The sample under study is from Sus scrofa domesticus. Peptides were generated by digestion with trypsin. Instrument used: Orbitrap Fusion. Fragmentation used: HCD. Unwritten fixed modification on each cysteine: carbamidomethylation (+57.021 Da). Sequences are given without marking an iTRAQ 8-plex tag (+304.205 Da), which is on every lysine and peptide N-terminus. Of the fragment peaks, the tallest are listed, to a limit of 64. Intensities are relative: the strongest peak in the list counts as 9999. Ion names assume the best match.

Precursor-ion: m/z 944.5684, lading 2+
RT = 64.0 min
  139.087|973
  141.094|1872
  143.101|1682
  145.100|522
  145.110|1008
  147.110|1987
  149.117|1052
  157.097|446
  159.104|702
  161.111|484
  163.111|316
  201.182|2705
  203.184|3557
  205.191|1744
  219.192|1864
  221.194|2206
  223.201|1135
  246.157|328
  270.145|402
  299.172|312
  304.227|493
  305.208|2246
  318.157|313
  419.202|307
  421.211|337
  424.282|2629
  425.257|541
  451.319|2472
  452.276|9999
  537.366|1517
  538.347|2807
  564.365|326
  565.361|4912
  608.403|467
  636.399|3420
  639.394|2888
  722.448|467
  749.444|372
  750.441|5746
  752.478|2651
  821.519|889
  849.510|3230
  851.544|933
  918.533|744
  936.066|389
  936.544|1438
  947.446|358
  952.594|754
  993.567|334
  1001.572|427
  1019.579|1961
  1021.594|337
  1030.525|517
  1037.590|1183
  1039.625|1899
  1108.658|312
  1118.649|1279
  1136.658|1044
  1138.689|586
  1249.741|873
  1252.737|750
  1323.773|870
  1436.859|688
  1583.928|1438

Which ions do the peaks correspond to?
y1+ 451.319, y2+ 538.347, y3+ 639.394, y4+ 752.478, y5+ 851.544, y6+ 952.594, y7+ 1039.625, y8+ 1138.689, y9+ 1252.737, y10+ 1323.773, y11+ 1436.859, b1+ 452.276, b2+ 565.361, b3+ 636.399, b4+ 750.441, b5+ 849.510, b6+ 936.544, b7+ 1037.590, b8+ 1136.658, b9+ 1249.741, b6-H2O+ 918.533, b7-H2O+ 1019.579, b8-H2O+ 1118.649, a1+ 424.282, a2+ 537.366, a3+ 608.403, a4+ 722.448, a5+ 821.519, a8+ 1108.658, internal-LAN 299.172

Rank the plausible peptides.
FLANVSTVLTSK
Confidence in the match: 99%

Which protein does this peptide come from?
Hemoglobin subunit alpha (HBA, P01965), residues 128 to 139; number of other genes with the same peptide: 5.

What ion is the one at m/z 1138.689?
The ion observed at m/z 1138.689 is y8+. It represents the last 8 residues (VSTVLTSK), charge 1+.